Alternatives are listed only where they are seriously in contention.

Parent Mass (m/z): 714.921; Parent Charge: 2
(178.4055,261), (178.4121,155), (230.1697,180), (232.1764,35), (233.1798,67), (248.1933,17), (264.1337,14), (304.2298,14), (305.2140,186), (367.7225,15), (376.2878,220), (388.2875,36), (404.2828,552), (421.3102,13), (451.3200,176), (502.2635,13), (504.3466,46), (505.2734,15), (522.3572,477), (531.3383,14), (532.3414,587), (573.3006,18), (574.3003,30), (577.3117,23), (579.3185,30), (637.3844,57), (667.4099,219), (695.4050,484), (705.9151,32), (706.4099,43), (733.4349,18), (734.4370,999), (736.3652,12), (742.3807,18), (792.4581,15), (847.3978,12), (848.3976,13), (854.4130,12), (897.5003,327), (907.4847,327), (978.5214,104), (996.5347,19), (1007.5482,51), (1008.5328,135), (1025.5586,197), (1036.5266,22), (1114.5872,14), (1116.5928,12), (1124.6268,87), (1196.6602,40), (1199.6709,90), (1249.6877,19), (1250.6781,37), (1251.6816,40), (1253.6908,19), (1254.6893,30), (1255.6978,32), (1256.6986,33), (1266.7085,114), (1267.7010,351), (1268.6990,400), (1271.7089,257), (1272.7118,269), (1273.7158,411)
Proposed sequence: (tmtpro)-VQYPDAK(tmtpro) (99%)
Elemental formula: C53[13C]14H107N11[15N]4O18 | Intensity explained: 61% | Cleavages seen: 6 of 6 | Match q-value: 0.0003 | Source protein: E3 ubiquitin-protein ligase ARIH1 (ARIH1, Q9Y4X5) | Species: Homo sapiens | Observed mass: 1427.827 Da | Order not fixed by the main ion series: none
Peak labels:
734.4370	y4
532.3414	b2
404.2828	b1
695.4050	b3
522.3572	y2
907.4847	b5
897.5003	y5
376.2878	a1
667.4099	a3
1025.5586	y6
305.2140	tag ion
451.3200	y1
1008.5328	y6-NH3
978.5214	b6
637.3844	y3
1007.5482	y6-H2O
504.3466	a2
706.4099	precursor-NH3++
705.9151	precursor-H2O++
367.7225	y4++
792.4581	b4

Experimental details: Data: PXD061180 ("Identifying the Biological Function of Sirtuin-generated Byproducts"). Sample origin: Homo sapiens. Conditions of this sample: strain: HCT116; material: cell lysate; extract: soluble fraction after 48-58 °C heat gradient; multiplexed treatments: water control, O-acetyl-ADP-ribose, ADP-ribose, nicotinamide, NAD, AMP (1 mM each). Enzyme used for proteolysis: trypsin. Spectra from Orbitrap Fusion Lumos, fragmentation method HCD.